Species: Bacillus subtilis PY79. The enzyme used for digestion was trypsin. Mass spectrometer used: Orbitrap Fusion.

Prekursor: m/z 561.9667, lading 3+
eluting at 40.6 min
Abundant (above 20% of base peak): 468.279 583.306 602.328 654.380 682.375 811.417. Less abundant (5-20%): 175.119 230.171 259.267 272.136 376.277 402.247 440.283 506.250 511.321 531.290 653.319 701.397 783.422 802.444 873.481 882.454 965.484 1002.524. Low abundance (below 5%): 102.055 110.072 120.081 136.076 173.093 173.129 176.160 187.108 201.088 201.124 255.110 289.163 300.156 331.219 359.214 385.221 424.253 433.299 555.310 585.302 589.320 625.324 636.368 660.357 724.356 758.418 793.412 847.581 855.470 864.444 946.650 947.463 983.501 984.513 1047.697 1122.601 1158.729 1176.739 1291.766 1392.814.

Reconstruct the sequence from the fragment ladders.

Since the precursor at m/z 561.9667 has charge 3+, its neutral mass is 1682.878 Da.

The y ladder begins at 19.018 (water plus a proton) and is read from the C-terminus:
y1 175.119: +156.101 = R
y2 289.163: +114.044 = N
y3 402.247: +113.084 = L/I
y4 531.290: +129.043 = E
y5 602.328: +71.038 = A
y6 701.397: +99.069 = V
y7 802.444: +101.047 = T
y8 873.481: +71.037 = A
y9 1002.524: +129.043 = E
MH+ - last y ion: 681.36 = a gap that this step does not resolve

The b series is read from the N-terminus and starts from a proton (1.007):
b1 331.219: +330.212 = T with the terminal +229.16
b2 468.279: +137.060 = H
b3 583.306: +115.027 = D
b4 682.375: +99.069 = V
b5 811.417: +129.042 = E
b6 882.454: +71.037 = A
b7 983.501: +101.047 = T

Spectrum assigned to [+229.1629]-THDVEATVAEINR (calc. 1682.879 Da). Caveat: nothing in these steps tells L from I.

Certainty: near certain
Matched peaks: 175.119 y1, 289.163 y2, 402.247 y3, 531.290 y4, 602.328 y5, 701.397 y6, 802.444 y7, 873.481 y8, 1002.524 y9, 331.219 b1, 468.279 b2, 583.306 b3, 682.375 b4, 811.417 b5, 882.454 b6, 983.501 b7, 272.136 y2-NH3, 385.221 y3-NH3, 585.302 y5-NH3, 855.470 y8-H2O, 984.513 y9-H2O, 793.412 b5-H2O, 864.444 b6-H2O, 965.484 b7-H2O, 440.283 a2, 555.310 a3, 654.380 a4, 783.422 a5, 173.093 internal AT, 173.129 internal TV-CO, 201.088 internal EA, 201.124 internal TV, 300.156 internal VEA, 102.055 immonium E, 110.072 immonium H, 230.171 intact tag